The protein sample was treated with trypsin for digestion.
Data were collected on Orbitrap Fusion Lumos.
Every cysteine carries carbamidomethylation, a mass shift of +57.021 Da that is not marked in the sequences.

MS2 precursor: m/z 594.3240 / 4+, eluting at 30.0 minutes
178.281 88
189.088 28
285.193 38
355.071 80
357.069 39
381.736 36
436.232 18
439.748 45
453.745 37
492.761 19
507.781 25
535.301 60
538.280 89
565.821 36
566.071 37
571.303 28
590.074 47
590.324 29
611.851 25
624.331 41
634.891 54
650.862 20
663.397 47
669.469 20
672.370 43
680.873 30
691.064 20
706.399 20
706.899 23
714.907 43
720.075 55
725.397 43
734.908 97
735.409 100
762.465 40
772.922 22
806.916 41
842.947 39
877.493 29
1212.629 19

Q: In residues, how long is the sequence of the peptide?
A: Peptide length = 22 residues.

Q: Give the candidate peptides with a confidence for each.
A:
1) DTSLRVPHGGGGIIHDVKVFNR (very high)

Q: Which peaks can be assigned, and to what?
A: 436.232 [y3], 535.301 [y4], 663.397 [y5], 762.465 [y6], 381.736 [y6^2], 877.493 [y7], 507.781 [y8^2], 706.399 [y13^2], 734.908 [y14^2], 691.064 [y19^3], 720.075 [y20^3], 672.370 [b6], 453.745 [b8^2], 624.331 [b13^2], 680.873 [b14^2], 806.916 [b16^2], 538.280 [b16^3], 571.303 [b17^3], 189.088 [a2], 590.074 [precursor-17^4], 590.324 [precursor-17^4 M+1], 706.899 [y13^2 M+1], 735.409 [y14^2 M+1]

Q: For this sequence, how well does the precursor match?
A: A theoretical m/z of 594.3239 puts the error at +0.1 ppm.